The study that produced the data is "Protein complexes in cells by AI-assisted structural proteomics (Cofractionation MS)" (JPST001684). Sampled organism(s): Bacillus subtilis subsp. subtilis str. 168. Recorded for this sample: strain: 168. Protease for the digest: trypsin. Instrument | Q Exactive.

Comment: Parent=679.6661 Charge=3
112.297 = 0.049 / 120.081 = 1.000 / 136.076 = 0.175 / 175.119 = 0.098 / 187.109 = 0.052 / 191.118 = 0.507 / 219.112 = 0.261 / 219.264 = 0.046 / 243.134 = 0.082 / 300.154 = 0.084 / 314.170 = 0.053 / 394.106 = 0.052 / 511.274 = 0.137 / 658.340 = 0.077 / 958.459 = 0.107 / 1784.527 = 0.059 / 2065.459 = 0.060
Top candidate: AFAELADVYVNDAFGAAHR
Assignment confidence: strong
Other possibilities: none found
Modified residues: none | Molecular formula: C92H133N25O28 | Theoretical neutral mass: 2035.9752 Da | Intensity explained: 85% | From protein: Phosphoglycerate kinase (pgk, P40924) | Neutral mass: 2035.976 Da
Assignments: 175.119: y1; 511.274: y5; 658.340: y6; 219.112: b2; 191.118: a2; 243.134: internal-EL; 300.154: internal-LAD; 314.170: internal-AEL; 120.081: immonium F; 136.076: immonium Y